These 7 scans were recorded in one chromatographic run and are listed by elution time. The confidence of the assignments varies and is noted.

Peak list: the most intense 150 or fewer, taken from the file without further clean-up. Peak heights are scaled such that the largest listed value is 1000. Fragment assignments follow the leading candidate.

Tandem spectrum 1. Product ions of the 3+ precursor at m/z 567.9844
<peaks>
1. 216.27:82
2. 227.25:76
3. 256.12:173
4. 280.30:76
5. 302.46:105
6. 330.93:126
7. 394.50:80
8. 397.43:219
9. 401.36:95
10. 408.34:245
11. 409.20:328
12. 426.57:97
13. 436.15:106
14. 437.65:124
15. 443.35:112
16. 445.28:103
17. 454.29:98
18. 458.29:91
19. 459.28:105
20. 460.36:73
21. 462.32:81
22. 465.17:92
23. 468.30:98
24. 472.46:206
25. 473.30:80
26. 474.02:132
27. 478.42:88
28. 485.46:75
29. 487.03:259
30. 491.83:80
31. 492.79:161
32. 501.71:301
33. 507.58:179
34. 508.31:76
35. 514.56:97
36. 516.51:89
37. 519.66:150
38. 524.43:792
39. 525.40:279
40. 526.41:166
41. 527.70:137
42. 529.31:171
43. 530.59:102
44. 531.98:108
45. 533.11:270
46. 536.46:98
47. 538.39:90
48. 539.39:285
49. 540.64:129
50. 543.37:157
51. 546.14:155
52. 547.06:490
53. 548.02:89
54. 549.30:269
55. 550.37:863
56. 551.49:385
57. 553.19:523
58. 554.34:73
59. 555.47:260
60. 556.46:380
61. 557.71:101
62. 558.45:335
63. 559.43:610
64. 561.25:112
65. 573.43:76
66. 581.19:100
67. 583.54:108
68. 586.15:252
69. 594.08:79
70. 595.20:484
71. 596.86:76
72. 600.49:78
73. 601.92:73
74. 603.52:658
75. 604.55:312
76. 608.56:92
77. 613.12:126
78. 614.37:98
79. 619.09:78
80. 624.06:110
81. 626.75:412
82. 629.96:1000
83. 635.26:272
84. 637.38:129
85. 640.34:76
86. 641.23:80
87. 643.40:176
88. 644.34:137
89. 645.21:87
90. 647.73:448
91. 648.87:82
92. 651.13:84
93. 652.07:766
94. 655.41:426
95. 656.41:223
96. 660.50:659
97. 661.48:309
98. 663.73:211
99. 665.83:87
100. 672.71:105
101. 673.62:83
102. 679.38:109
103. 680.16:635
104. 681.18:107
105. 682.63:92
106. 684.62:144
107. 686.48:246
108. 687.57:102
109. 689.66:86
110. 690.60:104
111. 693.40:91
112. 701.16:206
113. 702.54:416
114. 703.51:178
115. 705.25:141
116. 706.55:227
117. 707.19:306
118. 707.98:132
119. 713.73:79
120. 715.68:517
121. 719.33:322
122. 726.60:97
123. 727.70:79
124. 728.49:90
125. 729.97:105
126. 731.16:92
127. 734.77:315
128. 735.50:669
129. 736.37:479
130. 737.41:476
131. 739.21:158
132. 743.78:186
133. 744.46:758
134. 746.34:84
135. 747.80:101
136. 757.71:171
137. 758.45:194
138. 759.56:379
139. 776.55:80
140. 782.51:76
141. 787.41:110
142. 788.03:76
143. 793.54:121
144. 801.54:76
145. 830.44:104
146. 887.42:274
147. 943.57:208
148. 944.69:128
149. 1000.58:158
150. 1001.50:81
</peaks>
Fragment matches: no assignments
Suggested sequence: no reliable match

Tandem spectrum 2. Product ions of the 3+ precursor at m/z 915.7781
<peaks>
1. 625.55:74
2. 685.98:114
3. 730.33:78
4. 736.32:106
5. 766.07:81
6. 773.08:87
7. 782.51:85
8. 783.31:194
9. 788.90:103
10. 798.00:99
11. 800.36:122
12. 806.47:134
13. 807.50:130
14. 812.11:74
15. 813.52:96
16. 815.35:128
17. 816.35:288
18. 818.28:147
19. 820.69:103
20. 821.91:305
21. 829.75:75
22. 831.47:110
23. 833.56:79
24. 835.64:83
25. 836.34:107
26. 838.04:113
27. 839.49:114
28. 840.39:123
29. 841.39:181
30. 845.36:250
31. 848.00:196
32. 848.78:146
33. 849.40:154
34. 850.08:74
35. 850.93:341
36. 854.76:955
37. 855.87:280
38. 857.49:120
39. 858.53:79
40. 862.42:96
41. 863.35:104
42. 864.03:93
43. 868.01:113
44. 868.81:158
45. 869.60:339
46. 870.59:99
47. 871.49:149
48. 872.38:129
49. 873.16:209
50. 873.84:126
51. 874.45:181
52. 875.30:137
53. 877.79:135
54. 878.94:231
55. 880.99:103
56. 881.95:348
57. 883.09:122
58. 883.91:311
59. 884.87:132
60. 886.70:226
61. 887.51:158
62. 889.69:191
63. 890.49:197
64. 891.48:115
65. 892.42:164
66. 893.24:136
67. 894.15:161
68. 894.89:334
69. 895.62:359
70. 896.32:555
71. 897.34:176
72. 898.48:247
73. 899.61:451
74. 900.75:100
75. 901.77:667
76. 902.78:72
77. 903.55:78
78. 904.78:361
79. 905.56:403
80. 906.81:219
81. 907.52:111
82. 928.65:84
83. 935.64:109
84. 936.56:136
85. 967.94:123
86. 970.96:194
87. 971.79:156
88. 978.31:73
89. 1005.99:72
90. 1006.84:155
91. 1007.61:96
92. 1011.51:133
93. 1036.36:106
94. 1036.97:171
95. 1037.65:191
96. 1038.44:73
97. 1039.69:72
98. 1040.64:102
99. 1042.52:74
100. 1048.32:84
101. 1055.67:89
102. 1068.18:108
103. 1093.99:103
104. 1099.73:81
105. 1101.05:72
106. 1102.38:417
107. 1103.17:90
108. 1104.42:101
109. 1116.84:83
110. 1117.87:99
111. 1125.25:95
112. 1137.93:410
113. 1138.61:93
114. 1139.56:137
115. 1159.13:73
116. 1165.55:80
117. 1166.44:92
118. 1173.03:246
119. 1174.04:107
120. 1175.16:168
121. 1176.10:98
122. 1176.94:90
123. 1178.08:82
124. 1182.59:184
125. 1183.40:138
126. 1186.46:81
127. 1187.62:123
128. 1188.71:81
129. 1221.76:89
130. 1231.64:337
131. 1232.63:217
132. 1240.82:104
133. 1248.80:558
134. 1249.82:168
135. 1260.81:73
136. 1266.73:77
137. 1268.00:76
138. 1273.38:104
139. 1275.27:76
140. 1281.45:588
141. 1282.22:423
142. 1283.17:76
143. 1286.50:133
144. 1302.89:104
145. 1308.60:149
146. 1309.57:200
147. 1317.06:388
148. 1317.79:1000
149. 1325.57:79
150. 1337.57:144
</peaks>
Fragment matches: y13^2+ 806.47, y15^2+ 935.64, y18^2+ 1102.38, y19^2+ 1137.93, y22^2+ 1281.45, y22^3+ 854.76, b16^2+ 880.99, b20^2+ 1068.18, b22^2+ or y21-18^2+ 1221.76
Suggested sequence: AITDAAMMAEELKKEQDTSAH(cam)LER
Confidence: very weak
Also possible: AITDAAMMAEELKKEQDTSAHLE(cam)R [very weak]; AITDAAMMAEELKK(cam)EQDTSAHLER [very weak]; AITDAAMMAEELKKEQD(cam)TSAHLER [very weak]

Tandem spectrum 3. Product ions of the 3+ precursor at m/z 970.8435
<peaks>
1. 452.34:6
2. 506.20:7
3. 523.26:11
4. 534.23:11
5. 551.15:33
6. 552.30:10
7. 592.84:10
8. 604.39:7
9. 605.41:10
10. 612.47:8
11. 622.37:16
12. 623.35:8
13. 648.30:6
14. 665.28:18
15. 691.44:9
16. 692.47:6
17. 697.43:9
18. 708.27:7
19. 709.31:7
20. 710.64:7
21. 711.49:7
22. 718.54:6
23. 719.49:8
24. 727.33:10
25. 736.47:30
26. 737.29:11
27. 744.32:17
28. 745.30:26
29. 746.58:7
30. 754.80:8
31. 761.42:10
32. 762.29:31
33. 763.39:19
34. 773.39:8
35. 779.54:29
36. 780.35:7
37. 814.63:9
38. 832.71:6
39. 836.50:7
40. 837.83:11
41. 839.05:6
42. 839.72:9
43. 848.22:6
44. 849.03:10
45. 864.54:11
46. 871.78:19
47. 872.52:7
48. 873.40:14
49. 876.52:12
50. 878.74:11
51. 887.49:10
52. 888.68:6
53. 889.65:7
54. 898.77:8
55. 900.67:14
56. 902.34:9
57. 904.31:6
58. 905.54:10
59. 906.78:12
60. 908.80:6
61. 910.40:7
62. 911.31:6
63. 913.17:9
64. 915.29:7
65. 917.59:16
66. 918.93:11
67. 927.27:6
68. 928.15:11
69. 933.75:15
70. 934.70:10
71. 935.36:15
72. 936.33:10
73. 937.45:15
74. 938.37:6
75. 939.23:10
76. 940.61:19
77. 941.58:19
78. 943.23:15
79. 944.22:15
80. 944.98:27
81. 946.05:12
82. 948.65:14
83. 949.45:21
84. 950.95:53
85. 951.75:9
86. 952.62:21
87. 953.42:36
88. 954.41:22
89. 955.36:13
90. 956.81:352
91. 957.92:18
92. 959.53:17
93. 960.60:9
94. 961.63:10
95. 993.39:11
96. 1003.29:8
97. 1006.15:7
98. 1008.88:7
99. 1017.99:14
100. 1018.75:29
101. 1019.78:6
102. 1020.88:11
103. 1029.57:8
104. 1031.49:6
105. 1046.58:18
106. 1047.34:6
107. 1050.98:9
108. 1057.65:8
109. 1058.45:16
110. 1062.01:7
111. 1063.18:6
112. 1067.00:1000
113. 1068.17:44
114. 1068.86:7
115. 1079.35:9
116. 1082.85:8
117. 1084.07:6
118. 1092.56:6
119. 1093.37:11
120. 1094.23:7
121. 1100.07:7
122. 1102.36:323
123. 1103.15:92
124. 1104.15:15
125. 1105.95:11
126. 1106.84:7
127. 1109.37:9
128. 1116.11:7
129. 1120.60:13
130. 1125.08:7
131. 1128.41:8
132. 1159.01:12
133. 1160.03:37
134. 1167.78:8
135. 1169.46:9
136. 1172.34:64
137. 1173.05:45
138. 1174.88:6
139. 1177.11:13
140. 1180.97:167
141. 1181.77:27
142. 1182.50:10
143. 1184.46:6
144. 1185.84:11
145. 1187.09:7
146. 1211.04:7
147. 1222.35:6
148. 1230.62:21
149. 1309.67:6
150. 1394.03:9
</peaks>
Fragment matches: y20^2+ 1067.00, y21^2+ 1102.36, y22^2+ 1180.97, y23^2+ 1230.62, b5 551.15, b7 779.54, b7-17 762.29, b5 iso1 552.30, b7-17 iso1 763.39, b7 iso1 780.35
Suggested sequence: YSSNVR(cit)APPPVAYNPIHSPSYPLAAIK
Confidence: weak

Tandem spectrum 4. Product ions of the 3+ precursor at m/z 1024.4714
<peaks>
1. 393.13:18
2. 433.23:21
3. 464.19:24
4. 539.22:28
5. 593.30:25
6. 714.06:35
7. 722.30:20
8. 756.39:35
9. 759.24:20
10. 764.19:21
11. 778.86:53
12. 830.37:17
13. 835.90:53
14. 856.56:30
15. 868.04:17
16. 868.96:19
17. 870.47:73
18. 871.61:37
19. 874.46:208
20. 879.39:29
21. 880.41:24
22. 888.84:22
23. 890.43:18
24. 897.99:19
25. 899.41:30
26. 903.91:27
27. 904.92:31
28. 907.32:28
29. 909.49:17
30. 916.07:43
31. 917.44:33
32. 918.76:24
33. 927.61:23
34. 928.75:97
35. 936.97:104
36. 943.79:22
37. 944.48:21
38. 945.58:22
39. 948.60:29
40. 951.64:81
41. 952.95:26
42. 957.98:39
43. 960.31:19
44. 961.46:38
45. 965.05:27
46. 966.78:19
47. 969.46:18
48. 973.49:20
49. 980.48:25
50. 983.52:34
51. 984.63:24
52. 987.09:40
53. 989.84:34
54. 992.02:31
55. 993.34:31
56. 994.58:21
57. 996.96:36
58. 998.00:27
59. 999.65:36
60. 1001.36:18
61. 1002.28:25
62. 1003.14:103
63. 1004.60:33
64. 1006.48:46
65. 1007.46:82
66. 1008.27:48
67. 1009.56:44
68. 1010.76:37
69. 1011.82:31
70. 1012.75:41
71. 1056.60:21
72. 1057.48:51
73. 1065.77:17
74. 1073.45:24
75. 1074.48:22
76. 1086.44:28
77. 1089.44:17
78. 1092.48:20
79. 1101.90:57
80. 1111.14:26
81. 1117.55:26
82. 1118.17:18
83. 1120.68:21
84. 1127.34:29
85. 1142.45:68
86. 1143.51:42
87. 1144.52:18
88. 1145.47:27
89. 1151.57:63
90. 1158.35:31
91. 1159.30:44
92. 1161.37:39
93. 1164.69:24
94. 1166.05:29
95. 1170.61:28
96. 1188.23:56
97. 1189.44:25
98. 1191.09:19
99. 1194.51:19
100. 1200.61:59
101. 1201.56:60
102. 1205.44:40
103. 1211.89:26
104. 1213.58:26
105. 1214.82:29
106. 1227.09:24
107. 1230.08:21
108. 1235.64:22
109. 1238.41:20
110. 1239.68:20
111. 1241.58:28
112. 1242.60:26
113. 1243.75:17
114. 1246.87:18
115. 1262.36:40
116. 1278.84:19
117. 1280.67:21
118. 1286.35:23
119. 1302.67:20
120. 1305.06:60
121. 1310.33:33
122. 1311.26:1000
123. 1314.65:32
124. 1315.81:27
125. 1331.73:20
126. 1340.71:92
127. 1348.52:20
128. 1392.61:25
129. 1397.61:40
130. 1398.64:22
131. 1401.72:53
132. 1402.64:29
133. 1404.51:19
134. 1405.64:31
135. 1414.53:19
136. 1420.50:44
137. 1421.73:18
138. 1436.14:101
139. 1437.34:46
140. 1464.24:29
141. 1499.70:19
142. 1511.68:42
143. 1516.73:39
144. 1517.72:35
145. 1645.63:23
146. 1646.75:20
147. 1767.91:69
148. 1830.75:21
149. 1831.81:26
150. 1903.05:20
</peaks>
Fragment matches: no assignments
Suggested sequence: no peptide assigned

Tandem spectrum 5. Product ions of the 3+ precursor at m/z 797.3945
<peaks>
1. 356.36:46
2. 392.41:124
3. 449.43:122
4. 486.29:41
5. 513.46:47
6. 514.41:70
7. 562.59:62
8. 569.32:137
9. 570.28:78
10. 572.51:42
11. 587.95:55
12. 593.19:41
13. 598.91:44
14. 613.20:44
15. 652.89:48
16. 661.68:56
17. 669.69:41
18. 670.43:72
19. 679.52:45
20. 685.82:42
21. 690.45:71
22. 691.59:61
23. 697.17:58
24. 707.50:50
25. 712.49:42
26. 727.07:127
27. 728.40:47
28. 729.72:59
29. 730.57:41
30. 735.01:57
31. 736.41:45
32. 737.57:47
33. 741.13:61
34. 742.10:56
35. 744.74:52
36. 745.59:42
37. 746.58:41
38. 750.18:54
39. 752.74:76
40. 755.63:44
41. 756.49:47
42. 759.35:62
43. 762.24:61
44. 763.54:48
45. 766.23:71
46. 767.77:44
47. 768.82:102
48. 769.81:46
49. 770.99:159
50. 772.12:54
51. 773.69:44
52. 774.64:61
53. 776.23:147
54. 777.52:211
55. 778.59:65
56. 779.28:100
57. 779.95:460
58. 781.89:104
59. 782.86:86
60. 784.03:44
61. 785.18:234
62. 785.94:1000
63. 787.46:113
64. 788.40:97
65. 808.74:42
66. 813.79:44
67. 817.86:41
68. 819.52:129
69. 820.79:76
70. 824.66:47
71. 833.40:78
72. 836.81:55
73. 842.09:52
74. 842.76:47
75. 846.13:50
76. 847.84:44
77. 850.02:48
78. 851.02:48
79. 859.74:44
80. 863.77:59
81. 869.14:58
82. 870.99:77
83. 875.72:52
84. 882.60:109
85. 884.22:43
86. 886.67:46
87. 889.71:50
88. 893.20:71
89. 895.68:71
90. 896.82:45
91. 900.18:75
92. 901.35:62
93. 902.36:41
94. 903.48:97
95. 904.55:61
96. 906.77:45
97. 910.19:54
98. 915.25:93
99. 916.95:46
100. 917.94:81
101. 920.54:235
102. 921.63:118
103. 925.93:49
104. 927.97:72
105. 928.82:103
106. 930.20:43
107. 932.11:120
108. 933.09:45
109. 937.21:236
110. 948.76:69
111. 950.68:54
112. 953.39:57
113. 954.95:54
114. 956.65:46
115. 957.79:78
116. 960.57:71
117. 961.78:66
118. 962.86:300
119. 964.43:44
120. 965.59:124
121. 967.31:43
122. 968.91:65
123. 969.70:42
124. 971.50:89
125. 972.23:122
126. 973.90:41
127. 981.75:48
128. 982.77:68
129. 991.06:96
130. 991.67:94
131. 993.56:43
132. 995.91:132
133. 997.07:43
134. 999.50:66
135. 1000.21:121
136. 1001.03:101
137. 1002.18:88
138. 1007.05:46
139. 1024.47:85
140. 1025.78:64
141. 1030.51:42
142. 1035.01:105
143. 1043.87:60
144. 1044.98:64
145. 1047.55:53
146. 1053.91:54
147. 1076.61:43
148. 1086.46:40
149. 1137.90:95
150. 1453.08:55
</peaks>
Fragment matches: y4 392.41, y5 449.43, y7 690.45, y8 819.52, y9 920.54, b13^2+ 785.94, b15^2+ 915.25, b16^2+ 971.50, b17^2+ 1000.21, y9-17 903.48, b8-18 1024.47, b12-18^2+ 727.07, b13-18^2+ 777.52, b16-18^2+ 962.86, b17-18^2+ 991.06, y9-17 iso1 904.55, y9 iso1 921.63
Suggested sequence: (cam)-ENKNLQEEISDLTEQLGSTGK
Confidence: very weak
Also possible: ENK(cam)NLQEEISDLTEQLGSTGK [very weak]; ENKNLQE(cam)EISDLTEQLGSTGK [very weak]; ENKNLQEE(cam)ISDLTEQLGSTGK [very weak]

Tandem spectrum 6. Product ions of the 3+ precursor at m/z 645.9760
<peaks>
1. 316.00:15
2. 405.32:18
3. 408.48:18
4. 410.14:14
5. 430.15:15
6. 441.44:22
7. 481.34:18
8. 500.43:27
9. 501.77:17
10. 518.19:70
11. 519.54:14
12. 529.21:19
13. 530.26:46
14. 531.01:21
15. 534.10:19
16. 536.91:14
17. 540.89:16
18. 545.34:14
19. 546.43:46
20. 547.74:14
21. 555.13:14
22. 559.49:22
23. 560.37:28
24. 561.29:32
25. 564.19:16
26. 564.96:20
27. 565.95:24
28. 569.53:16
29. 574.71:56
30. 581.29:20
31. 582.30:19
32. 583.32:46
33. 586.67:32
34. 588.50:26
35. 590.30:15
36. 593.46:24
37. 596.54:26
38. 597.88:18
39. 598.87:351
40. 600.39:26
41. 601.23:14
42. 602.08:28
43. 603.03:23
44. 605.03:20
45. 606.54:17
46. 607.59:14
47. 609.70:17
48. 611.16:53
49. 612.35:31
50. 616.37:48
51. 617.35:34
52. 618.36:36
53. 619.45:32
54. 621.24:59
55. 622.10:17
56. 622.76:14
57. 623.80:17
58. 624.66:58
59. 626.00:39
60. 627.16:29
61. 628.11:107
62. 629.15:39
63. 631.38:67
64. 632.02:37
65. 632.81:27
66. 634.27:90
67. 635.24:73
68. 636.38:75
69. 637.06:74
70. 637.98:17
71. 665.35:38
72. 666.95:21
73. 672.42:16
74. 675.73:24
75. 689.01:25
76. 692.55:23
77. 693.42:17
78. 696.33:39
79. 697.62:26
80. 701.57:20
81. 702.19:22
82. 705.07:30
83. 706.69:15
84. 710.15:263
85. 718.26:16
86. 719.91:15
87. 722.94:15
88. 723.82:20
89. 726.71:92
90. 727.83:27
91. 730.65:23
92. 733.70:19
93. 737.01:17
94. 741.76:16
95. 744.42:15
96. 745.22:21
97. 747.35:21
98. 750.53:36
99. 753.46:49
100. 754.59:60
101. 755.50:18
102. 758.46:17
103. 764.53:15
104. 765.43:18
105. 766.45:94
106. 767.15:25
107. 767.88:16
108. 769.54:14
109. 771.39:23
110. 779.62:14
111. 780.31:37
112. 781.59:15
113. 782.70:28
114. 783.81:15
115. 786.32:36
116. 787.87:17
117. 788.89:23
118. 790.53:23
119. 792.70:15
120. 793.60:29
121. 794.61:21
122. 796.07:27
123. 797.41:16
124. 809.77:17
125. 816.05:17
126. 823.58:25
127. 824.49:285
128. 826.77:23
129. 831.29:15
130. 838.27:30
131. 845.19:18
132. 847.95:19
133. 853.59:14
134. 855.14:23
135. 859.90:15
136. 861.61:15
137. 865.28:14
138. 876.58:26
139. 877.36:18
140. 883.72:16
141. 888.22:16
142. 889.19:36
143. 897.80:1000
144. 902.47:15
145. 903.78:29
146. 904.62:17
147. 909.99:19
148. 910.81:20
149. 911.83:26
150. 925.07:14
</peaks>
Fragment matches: y7 780.31, y13^2+ 710.15, y14^2+ 766.45, y16^2+ 897.80, b5 518.19, y12-17^2+ or b12-17^2+ 628.11
Suggested sequence: AAFDIFVLGAEDGC(cam)ISTK and a sodium ion in place of a proton (+21.982 Da), position not fixed by the fragments
Confidence: strong
Protein match: Troponin C, slow skeletal and cardiac muscles (Tnnc1, P19123)
Location: 22-39

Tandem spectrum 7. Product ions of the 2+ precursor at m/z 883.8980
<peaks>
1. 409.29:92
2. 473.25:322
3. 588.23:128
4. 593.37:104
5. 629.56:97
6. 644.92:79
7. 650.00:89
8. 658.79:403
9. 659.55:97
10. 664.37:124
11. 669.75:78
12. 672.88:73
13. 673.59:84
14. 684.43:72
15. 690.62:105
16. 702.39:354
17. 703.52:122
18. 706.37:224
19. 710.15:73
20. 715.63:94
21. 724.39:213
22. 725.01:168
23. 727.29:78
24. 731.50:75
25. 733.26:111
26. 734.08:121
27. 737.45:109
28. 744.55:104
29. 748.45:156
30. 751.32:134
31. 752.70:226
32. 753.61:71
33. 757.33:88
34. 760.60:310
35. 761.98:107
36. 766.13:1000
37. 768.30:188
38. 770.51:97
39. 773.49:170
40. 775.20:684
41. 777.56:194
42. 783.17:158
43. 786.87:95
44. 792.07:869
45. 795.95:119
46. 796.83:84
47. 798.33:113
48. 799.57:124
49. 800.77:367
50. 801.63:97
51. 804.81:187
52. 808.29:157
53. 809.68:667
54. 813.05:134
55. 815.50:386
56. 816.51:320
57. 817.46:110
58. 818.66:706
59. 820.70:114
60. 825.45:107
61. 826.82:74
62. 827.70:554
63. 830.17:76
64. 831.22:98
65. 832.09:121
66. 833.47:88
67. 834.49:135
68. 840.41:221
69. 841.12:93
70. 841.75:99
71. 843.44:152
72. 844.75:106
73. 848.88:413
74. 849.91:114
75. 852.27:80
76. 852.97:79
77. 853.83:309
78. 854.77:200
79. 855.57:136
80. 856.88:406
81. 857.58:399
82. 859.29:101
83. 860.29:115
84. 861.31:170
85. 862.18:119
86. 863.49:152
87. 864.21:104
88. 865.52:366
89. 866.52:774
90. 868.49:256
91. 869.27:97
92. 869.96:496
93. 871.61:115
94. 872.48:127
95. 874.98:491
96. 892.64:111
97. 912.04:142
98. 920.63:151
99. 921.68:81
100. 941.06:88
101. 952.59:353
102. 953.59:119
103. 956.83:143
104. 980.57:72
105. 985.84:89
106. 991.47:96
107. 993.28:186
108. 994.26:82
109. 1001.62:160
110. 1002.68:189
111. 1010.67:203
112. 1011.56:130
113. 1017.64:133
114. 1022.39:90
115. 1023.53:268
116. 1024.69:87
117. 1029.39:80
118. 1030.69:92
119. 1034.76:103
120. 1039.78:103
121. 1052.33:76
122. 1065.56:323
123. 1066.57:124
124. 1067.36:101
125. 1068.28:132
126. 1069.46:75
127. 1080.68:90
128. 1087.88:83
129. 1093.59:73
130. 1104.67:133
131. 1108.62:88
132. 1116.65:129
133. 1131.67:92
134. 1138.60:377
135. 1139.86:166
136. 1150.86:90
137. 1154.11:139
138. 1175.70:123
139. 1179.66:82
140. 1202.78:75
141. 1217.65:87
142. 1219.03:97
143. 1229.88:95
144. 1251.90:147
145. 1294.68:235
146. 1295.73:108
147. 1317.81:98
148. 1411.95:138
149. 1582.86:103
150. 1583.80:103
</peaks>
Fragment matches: y5 588.23, y6 702.39, y7 815.50, y9 1023.53, y10 1138.60, y13^2+ 748.45, y14 1582.86, y14^2+ 792.07, b6 629.56, b7 744.55, b9 952.59, b10 1065.56, b11 1179.66, b15^2+ 818.66, y6-18 684.43, y8-18 868.49, b8-18 863.49, p-18^2+ 874.98, y6 iso1 703.52, b9 iso1 953.59, y9 iso1 1024.69, b10 iso1 1066.57, y14 iso1 1583.80
Suggested sequence: AISDELDHALNDMTSI plus a sodium ion in place of a proton (+21.982 Da), site not determined
Confidence: strong
Protein match: Tropomyosin alpha-3 chain (Tpm3, P21107)
Location: 270-285

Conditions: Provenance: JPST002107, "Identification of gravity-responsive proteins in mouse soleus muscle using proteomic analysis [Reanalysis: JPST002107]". Taxon: Mus musculus. Experimental condition: strain: C57BL/6J; material: soleus muscle; treatment: hypergravity. The enzyme used for digestion was trypsin. What were the spectra measured on? LTQ Orbitrap Elite. MS2 resolution: low (0.5 m/z tolerance).